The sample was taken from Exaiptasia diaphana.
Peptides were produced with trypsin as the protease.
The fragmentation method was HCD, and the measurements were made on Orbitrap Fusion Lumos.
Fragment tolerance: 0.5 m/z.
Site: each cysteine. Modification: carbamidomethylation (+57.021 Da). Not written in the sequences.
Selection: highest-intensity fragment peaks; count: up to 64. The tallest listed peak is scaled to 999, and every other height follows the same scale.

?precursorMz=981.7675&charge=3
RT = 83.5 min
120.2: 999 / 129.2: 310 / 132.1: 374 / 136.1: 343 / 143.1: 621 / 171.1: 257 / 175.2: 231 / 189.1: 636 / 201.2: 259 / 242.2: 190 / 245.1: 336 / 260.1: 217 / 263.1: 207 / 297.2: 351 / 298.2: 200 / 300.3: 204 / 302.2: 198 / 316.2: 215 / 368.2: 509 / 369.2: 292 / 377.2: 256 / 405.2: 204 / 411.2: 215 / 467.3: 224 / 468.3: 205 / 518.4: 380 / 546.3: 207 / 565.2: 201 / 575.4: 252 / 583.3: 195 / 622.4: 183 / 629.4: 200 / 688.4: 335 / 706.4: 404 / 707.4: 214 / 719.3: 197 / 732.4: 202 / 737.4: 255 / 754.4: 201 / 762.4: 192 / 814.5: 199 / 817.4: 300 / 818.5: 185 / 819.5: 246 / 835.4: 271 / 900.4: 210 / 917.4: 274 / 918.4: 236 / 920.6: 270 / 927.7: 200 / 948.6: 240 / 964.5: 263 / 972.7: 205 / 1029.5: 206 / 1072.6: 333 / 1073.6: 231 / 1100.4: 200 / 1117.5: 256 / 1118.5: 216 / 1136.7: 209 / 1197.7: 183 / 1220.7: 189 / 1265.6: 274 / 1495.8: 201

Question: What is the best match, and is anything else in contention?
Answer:
  GDSYCGNYEAFDEAVESETLKEFLGI 0.99

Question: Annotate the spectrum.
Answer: y1 = 132.1; y2 = 189.1; y3 = 302.2; y6 = 706.4; y7 = 819.5; y8 = 920.6; y10 = 1136.7; y11 = 1265.6; b3 = 260.1; b8 = 917.4; b10 = 1117.5; y2-H2O = 171.1; y6-H2O = 688.4; b4-H2O = 405.2; b5-H2O = 565.2; b10-NH3 = 1100.4; immonium F = 120.2; immonium Y = 136.1; y6 M+1 = 707.4; b10 M+1 = 1118.5

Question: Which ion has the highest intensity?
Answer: It is immonium F at m/z 120.2: the immonium ion of phenylalanine.

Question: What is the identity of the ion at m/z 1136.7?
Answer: m/z 1136.7 is labelled y10, which refers to the last 10 residues (SETLKEFLGI), charge 1+.

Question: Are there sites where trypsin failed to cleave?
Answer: Total missed: 1 (after K21).

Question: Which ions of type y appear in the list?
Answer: y1, y2, y3, y6, y7, y8, y10 and y11.